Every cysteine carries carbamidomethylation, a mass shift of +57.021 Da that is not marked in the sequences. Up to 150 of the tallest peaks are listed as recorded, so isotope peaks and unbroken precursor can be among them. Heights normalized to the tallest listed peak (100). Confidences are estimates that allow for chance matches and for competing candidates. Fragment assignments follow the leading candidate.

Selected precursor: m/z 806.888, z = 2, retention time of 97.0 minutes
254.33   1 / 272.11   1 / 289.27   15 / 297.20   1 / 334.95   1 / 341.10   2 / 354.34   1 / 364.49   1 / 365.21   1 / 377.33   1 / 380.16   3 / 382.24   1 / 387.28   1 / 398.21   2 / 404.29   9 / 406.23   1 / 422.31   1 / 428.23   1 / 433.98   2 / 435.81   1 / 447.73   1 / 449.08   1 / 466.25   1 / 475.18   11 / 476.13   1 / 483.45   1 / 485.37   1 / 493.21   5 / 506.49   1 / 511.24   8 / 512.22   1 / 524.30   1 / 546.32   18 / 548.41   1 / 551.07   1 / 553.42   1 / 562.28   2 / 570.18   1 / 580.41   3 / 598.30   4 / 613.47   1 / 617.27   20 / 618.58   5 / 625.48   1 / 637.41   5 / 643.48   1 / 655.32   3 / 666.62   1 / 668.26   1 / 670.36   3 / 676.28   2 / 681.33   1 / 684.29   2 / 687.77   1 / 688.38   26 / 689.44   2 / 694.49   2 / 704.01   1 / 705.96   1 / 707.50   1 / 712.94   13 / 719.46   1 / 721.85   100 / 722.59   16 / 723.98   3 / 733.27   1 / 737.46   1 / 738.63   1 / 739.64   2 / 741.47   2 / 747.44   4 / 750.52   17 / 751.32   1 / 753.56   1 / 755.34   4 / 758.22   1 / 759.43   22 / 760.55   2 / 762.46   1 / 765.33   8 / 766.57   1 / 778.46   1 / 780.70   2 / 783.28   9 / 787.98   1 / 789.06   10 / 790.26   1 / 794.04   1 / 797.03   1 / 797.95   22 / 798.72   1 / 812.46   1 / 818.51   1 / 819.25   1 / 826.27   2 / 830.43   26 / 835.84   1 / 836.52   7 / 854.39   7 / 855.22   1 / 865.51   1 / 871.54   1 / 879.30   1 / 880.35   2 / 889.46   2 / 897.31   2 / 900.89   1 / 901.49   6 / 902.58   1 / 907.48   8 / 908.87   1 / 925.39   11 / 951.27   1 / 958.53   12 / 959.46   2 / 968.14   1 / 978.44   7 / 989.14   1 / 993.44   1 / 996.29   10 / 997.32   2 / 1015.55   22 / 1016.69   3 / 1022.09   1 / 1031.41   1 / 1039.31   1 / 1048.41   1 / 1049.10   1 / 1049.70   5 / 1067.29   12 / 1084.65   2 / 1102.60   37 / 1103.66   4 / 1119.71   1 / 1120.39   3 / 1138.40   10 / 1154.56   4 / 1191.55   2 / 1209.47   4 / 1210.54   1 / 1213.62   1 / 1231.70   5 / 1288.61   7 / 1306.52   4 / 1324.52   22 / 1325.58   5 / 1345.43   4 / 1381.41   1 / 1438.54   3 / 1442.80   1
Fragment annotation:
404.29  y_5
475.18  y_6 +A
546.32  y_7 +A
617.27  y_8 +A
688.38  y_9 +A
759.43  y_10 +A
830.43  y_11 +A
901.49  y_12 +A
958.53  y_13 +G
1015.55  y_14 +G
1102.60  y_15 +S
1231.70  y_16 +E
1288.61  y_17 +G
511.24  b_6
598.30  b_7 +S
655.32  b_8 +G
783.28  b_10 +GA
854.39  b_11 +A
925.39  b_12 +A
996.29  b_13 +A
1067.29  b_14 +A
1138.40  b_15 +A
1209.47  b_16 +A
670.36  y_9-H2O
493.21  b_6-H2O
580.41  b_7-H2O
637.41  b_8-H2O
694.49  b_9-H2O
765.33  b_10-H2O
836.52  b_11-H2O
907.48  b_12-H2O
978.44  b_13-H2O
1049.70  b_14-H2O
1191.55  b_16-H2O
755.34  a_10
797.95  p-H2O^2
476.13  y_6 13C
512.22  b_6 13C
689.44  y_9 13C
760.55  y_10 13C
855.22  b_11 13C
902.58  y_12 13C
959.46  y_13 13C
997.32  b_13 13C
1016.69  y_14 13C
1103.66  y_15 13C
1210.54  b_16 13C
Plausible peptides:
1. LGPGGESGGAAAAAAAAAADG, probability 0.99
Bond coverage: 13 of 20 | Precursor neutral mass: 1611.761 Da | Cleavage: one end was not made by the enzyme

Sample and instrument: Taxonomy: Trichonephila clavipes. The sample: material: dragline silk. Proteins were subjected to digestion with trypsin. The instrument was LTQ Orbitrap. Fragment m/z values are accurate only to about 0.5.